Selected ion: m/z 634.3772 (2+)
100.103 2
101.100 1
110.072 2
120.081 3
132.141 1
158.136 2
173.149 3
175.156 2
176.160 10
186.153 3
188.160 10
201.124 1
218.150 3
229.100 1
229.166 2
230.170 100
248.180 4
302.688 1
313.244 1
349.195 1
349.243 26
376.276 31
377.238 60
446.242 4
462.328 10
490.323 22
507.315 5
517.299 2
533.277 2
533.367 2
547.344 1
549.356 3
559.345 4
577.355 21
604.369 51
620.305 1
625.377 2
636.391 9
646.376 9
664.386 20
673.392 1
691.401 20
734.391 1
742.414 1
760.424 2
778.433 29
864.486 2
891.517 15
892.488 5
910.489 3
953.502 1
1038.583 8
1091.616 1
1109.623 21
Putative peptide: (tmt)-FISSPMK(tmt)
Probability: 0.90
Modifications: a TMT 6/10/11-plex tag on the N-terminus and a TMT 6/10/11-plex tag on K7
Formula: C53[13C]8H100N10[15N]2O14S
Matched intensity: 83%
Interpreted peaks: 120.08 [F immonium]; 201.12 [IS internal]; 229.10 [PM internal]; 230.17 [cleaved tag]; 349.24 [a1]; 376.28 [y1]; 377.24 [b1]; 462.33 [a2]; 490.32 [b2]; 507.32 [y2]; 549.36 [a3]; 559.35 [b3-H2O]; 577.36 [b3]; 604.37 [y3]; 625.38 [parent-H2O(2+)]; 636.39 [a4]; 646.38 [b4-H2O]; 664.39 [b4]; 673.39 [y4-H2O]; 691.40 [y4]; 760.42 [y5-H2O]; 778.43 [y5]; 864.49 [a6]; 891.52 [y6]; 892.49 [b6]

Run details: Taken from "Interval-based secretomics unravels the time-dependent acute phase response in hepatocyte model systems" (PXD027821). Organism: Homo sapiens. Conditions of this sample: material: secretome (cell culture supernatant). Proteins were cut into peptides with trypsin. MS instrument: Q Exactive.